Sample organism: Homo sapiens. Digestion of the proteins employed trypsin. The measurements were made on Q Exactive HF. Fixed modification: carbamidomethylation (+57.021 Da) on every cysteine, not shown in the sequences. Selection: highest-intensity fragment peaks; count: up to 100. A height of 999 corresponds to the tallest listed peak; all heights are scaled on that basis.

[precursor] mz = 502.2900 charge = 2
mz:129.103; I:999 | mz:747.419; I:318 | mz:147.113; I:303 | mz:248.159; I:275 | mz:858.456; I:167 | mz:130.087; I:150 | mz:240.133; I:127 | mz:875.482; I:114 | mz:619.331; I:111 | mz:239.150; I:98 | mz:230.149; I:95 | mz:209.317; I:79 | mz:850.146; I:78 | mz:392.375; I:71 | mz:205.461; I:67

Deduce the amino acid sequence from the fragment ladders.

With a charge of 2+, the precursor at m/z 502.2900 amounts to 1002.565 Da as a neutral molecule.

y ions: C-terminus first, starting mass water plus a proton (19.018):
y1 147.113: +128.095 = K
y2 248.159: +101.046 = T
y 619.331: +371.172 = a gap (residues unknown)
y 747.419: +128.088 = K
y 875.482: +128.063 = Q
Subtracting the last y ion from MH+: 128.09 = K

Combined: KQK{371.172}TK. These steps give only the mass of each gap.

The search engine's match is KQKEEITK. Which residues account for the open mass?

371.172: EEI, 371.169 by calculation
The peptide's calculated mass is 1002.571 Da.

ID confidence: highly likely, 90%
Labelled peaks:
y1-H2O: 129.103
y1-NH3: 130.087
y1: 147.113
y2-H2O: 230.149
b2-H2O: 239.150
b2-NH3: 240.133
y2: 248.159
y5: 619.331
y6: 747.419
y7-NH3: 858.456
y7: 875.482